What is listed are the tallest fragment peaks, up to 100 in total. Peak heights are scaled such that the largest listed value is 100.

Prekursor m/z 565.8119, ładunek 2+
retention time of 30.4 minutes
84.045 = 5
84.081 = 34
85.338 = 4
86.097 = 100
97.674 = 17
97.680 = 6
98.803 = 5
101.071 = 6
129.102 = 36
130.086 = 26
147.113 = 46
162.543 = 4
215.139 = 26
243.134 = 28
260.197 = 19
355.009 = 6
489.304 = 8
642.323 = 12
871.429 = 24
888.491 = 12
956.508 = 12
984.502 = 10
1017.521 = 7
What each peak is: {"147.113": "y1", "260.197": "y2", "489.304": "y4", "888.491": "y8", "243.134": "b2", "642.323": "b6", "871.429": "b8", "129.102": "y1-18", "130.086": "y1-17", "215.139": "a2", "84.045": "Imm-E-18", "84.081": "Imm-K-17", "86.097": "Imm-L/I", "101.071": "Imm-Q"}
Shortlist:
- LEAGRDTQLK [confident, 99%]
Modifications: none
Calculated mass: 1129.6091 Da
Error: +0.1 ppm
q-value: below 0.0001
Protein: Ribosomal protein L2, putative (LtaPh_0802700, A0A640KEJ0)
Location: 81-90
Organism: Leishmania tarentolae
Observed mass: 1129.609 Da
Order taken from the database: L1-E2, A3-D6, T7-Q8

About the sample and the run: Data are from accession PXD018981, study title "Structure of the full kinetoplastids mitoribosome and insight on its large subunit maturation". Organisms in this study: Leishmania tarentolae and Trypanosoma cruzi cruzi. The protein sample was treated with trypsin for digestion. Spectra were recorded on Q Exactive using HCD fragmentation.